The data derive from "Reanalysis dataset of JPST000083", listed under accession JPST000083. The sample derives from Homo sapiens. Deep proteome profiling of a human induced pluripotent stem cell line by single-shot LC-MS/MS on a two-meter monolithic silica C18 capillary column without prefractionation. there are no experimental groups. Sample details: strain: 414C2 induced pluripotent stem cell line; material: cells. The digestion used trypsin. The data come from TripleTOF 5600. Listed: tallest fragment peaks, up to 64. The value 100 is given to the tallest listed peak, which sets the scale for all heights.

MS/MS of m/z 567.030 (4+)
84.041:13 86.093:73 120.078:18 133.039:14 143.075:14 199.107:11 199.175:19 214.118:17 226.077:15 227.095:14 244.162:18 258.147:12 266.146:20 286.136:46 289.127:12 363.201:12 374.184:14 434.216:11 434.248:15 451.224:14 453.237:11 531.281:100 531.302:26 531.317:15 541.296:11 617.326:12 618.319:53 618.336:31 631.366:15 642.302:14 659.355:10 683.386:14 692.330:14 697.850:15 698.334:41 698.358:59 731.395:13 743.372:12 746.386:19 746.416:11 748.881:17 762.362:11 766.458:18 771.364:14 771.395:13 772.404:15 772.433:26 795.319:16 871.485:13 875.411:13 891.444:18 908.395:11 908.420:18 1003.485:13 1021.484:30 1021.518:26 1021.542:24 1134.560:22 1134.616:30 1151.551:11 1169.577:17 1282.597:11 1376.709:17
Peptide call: DGLLENQTPEFFQDVC(cam)KPK
ID confidence: 0.90
Other candidates: none
Modified residues: carbamidomethylation on C16
Monoisotopic mass: 2264.0783 Da
Source protein: Fatty acid synthase (FASN, P49327)
Precursor neutral mass: 2264.091 Da
Stretches of unproven order: D1-G2, L4-N6, Q7-T8, P9-F11, F12-Q13, V15-K17, P18-K19
Interpreted peaks: [(244.162, "y2"), (631.366, "y5"), (746.386, "y6"), (1021.518, "y8"), (697.850, "y11++"), (698.358, "y17+++"), (286.136, "b3"), (642.302, "b6"), (1003.485, "y8-H2O"), (1151.551, "y9-NH3"), (258.147, "a3"), (120.078, "imm(F)")]